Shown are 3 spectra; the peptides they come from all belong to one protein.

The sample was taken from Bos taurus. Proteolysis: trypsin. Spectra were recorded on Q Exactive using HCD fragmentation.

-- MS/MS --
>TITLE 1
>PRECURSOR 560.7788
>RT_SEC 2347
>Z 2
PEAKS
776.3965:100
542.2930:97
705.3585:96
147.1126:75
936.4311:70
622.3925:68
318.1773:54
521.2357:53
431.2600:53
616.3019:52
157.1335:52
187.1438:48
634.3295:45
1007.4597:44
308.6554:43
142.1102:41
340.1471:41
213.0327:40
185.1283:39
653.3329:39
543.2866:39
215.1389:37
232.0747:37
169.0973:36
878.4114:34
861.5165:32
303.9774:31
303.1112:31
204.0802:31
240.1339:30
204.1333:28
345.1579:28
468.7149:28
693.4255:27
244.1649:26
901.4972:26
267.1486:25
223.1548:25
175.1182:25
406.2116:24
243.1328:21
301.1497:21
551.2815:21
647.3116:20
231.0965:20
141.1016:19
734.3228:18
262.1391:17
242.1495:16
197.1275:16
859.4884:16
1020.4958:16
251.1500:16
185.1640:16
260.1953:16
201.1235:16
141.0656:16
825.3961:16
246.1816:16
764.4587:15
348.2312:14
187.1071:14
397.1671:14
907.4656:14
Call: IAC[Carbamidomethyl]AAIDC[Carbamidomethyl]VK
Probability correct: 0.99
Other possibilities: n/a
Fragment assignments:
m/z 147.1126: y1
m/z 157.1335: a2
m/z 185.1283: b2
m/z 246.1816: y2
m/z 303.1112: internal AC[Carbamidomethyl]A
m/z 308.6554: y5-H2O 2+
m/z 345.1579: b3
m/z 406.2116: y3
m/z 468.7149: y8 2+
m/z 521.2357: y4
m/z 616.3019: y5-H2O
m/z 634.3295: y5
m/z 705.3585: y6
m/z 776.3965: y7
m/z 936.4311: y8
m/z 1007.4597: y9

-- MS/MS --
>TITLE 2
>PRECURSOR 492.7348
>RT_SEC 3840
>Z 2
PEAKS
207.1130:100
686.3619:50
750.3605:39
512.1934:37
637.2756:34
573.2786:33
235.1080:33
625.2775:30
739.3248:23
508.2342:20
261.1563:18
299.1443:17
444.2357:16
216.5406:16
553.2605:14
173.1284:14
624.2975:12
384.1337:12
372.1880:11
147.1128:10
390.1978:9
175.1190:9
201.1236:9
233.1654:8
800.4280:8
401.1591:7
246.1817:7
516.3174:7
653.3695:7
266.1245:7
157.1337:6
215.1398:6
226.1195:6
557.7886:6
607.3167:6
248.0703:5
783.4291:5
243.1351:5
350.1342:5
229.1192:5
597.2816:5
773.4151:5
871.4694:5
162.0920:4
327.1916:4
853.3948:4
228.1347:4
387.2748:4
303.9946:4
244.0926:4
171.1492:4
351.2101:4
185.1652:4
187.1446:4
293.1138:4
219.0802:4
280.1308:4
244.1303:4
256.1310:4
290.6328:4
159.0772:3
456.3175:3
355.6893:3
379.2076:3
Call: SFIEWM[Oxidation]R
Probability correct: 0.99
Other possibilities: n/a
Fragment assignments:
m/z 175.1190: y1
m/z 207.1130: a2
m/z 235.1080: b2
m/z 444.2357: y3-CH4SO
m/z 508.2342: y3
m/z 573.2786: y4-CH4SO
m/z 637.2756: y4
m/z 686.3619: y5-CH4SO
m/z 750.3605: y5

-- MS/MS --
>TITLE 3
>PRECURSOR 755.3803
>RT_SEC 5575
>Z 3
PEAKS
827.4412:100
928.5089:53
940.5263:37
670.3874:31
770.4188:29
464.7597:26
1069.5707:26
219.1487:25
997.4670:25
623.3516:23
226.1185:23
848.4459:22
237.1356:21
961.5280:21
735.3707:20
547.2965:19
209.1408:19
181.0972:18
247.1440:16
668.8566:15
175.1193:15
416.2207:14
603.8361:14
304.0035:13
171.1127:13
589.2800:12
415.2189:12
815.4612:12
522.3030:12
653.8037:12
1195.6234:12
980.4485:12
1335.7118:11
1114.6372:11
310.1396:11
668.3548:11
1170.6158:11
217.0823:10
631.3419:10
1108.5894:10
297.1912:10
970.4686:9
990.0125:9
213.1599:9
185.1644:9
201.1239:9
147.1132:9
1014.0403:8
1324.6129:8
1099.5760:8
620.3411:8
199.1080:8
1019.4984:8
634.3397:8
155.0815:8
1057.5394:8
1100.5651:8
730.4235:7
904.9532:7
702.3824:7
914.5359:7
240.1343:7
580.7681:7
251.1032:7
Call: FVEKYDTNPTELGFTSFIR
Probability correct: 0.99
Other possibilities: n/a
Fragment assignments:
m/z 175.1193: y1
m/z 219.1487: a2
m/z 247.1440: b2
m/z 522.3030: y4
m/z 589.2800: b10-H2O 2+
m/z 623.3516: y5
m/z 634.3397: y11 2+
m/z 653.8037: b11-H2O 2+
m/z 770.4188: y6
m/z 827.4412: y7
m/z 940.5263: y8
m/z 997.4670: b8
m/z 1069.5707: y9
m/z 1170.6158: y10
m/z 1324.6129: b11

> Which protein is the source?
Protein disulfide-isomerase A5 (PDIA5, Q2KIL5).

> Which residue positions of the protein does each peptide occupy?
SFIEWMR (376-382), IACAAIDCVK (451-460), FVEKYDTNPTELGFTSFIR (486-504).

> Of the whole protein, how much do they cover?
Residues covered: 36; residues in the protein: 521; coverage: 7%.